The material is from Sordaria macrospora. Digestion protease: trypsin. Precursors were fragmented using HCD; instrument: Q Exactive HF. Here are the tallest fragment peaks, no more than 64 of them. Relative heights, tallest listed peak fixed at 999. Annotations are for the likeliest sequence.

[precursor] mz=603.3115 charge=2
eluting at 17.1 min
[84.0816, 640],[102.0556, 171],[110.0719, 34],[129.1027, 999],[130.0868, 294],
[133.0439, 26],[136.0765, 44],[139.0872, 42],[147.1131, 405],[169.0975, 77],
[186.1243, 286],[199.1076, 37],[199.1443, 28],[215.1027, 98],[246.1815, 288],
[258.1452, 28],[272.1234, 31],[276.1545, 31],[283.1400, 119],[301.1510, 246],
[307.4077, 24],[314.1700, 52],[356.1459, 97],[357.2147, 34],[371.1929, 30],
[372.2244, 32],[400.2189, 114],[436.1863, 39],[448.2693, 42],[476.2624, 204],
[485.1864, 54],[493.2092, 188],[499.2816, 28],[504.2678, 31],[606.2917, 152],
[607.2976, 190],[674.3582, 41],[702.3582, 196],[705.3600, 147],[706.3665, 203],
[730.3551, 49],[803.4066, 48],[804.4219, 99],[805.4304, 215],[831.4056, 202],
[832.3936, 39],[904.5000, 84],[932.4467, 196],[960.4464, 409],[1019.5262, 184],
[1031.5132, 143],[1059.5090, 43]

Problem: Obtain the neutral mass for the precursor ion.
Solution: 1204.608 Da; that is (m/z − 1.00728) times 2.

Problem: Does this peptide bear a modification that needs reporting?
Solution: None to report.

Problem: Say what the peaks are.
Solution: 147.1131 [y1] | 246.1815 [y2] | 504.2678 [y4] | 476.2624 [b4] | 702.3582 [b6] | 831.4056 [b7] | 960.4464 [b8] | 1059.5090 [b9] | 129.1027 [y1-H2O] | 130.0868 [y1-NH3] | 357.2147 [y3-H2O] | 1031.5132 [y9-H2O] | 448.2693 [a4] | 674.3582 [a6] | 803.4066 [a7] | 932.4467 [a8] | 356.1459 [PEE internal] | 485.1864 [PEEE internal] | 84.0816 [immonium K-NH3] | 102.0556 [immonium E] | 136.0765 [immonium Y]

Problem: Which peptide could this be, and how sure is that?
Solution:
1) RYGVPEEEVK: 99%

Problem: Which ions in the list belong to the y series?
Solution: y1, y2 and y4.

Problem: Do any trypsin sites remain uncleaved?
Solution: 1 missed: after R1.

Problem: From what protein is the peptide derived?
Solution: Metallo-beta-lactamase domain-containing protein (SMACR_07748, A0A8S8ZKY6), residues 191 to 200.